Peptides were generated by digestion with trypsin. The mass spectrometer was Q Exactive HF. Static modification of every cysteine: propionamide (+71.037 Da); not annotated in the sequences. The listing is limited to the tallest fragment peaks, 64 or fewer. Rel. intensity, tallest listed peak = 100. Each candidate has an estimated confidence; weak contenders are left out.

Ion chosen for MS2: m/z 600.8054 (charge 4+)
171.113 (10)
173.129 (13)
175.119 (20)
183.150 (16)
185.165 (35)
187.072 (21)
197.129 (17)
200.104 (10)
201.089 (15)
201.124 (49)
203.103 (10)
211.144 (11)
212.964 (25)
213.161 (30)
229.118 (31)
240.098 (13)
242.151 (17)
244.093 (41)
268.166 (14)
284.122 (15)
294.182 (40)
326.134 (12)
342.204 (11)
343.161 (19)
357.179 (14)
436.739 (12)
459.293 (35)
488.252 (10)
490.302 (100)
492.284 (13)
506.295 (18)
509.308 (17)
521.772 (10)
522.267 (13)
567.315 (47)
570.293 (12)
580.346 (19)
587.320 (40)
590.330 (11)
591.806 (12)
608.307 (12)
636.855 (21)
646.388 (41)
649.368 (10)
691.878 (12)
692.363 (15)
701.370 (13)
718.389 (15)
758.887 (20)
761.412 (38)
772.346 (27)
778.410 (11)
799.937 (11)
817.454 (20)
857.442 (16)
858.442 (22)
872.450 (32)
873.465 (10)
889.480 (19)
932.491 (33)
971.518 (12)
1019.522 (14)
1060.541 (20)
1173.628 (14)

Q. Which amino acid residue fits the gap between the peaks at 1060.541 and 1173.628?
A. Between the peaks lies a gap of 113.087, matching leucine or isoleucine (L/I), for which the residue mass is 113.084.

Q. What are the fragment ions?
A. 459.293 y4, 590.330 y5 +M, 718.389 y6 +Q, 817.454 y7 +V, 932.491 y8 +D, 1060.541 y9 +Q, 1173.628 y10 +L, 587.320 y10^2, 636.855 y11^2 +V, 872.450 y15^2, 213.161 b2 +VL, 342.204 b3 +E, 570.293 b5 +NN, 772.346 b7 +SD, 701.370 y6-NH3, 521.772 y9-H2O^2, 522.267 y9-NH3^2, 691.878 y12-H2O^2, 692.363 y12-NH3^2, 185.165 a2, 343.161 int(DQV), 357.179 int(LEN)

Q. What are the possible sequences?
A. VLENNSDLDQVLQDVQMPSKK (99%)

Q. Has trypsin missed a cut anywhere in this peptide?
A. n = 1; after K20.

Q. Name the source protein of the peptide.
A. Dipeptidyl peptidase 4 (DPP4, P81425), residues 492 to 512.

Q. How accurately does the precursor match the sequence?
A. A theoretical m/z of 600.8073 puts the error at -3.2 ppm.